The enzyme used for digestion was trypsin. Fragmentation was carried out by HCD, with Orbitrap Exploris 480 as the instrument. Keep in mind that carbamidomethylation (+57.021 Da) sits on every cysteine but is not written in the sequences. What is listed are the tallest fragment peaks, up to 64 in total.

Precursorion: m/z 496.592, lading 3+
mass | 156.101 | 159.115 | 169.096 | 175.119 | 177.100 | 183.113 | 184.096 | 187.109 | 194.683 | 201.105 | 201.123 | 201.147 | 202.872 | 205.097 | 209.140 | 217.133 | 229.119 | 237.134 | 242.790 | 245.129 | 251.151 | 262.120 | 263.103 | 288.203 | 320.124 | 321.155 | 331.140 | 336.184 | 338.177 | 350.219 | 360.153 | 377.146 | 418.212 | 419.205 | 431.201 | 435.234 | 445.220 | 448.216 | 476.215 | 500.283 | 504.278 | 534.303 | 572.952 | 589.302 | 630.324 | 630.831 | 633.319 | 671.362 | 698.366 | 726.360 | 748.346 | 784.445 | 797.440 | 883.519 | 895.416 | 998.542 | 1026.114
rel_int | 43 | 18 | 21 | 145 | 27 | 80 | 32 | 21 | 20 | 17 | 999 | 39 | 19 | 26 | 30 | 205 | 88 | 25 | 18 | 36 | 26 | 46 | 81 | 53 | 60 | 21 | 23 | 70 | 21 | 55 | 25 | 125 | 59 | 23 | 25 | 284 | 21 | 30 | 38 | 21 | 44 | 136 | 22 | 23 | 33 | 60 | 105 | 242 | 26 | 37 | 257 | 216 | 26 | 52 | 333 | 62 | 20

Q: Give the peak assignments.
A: 175.12 [y_1], 177.10 [internal GF-CO], 201.12 [a_2], 205.10 [internal GF], 209.14 [internal HV-CO], 229.12 [b_2], 237.13 [internal HV], 251.15 [internal LH], 262.12 [internal GGF], 263.10 [internal FD], 320.12 [internal GFD], 321.16 [y_2-NH3], 336.18 [y_5²⁺], 338.18 [y_2], 350.22 [internal VLH], 377.15 [internal GGFD], 418.21 [y_3-NH3], 435.23 [y_3], 534.30 [y_4], 630.32 [y_11²⁺], 671.36 [y_5], 784.45 [y_6], 883.52 [y_7], 998.54 [y_8]

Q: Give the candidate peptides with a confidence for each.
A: DLGGFDVLHVPYR (99%)

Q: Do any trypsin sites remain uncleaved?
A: Missed sites: 0.

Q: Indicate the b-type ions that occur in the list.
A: b2.

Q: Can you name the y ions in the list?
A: y1, y2, y3, y4, y5, y6, y7, y8 and y11.